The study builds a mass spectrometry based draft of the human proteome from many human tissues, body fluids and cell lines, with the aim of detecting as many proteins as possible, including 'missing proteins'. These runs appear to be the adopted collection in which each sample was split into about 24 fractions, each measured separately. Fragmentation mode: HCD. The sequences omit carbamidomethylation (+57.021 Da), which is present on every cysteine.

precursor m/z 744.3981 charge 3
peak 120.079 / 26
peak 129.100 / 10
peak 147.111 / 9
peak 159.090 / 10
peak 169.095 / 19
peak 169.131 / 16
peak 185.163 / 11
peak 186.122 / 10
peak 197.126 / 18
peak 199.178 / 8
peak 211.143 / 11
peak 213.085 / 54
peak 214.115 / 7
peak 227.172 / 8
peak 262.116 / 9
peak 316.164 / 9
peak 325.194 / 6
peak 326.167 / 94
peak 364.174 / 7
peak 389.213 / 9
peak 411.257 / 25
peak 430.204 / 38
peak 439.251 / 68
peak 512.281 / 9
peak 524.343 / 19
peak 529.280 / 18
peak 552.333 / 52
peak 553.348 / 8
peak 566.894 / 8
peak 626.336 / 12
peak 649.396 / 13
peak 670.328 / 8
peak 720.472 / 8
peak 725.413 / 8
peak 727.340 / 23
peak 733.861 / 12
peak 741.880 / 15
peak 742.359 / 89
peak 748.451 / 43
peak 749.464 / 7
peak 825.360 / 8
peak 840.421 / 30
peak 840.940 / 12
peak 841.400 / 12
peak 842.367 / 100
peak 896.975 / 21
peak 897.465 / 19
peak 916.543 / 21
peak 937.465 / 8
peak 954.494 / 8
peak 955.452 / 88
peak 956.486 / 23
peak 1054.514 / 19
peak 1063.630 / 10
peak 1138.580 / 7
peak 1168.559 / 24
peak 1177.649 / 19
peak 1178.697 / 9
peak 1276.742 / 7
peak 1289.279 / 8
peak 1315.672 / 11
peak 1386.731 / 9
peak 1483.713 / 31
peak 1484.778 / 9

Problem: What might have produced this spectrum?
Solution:
1) PDLILPVPAFNVIN(deam)GGSHAGNK, 0.99

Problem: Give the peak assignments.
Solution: y1+ = 147.111; y4+ = 389.213; y8+ = 727.340; y8++ = 364.174; y9+ = 842.367; y10+ = 955.452; y11+ = 1054.514; y12+ = 1168.559; y15+ = 1483.713; y15++ = 742.359; y17++ = 840.421; b2+ = 213.085; b3+ = 326.167; b4+ = 439.251; b5+ = 552.333; b7+ = 748.451; b9+ = 916.543; b11+ = 1177.649; y1-H2O+ = 129.100; a4+ = 411.257; a5+ = 524.343; int(PA) = 169.095; int(PV-CO) = 169.131; int(NV-CO) = 186.122; int(PV) = 197.126; int(LI-CO) = 199.178; int(LP) = 211.143; int(NV) = 214.115; int(LI) = 227.172; int(FN) = 262.116; int(PAF) = 316.164; int(PAFN) = 430.204; int(PVPAF) = 512.281; F immonium = 120.079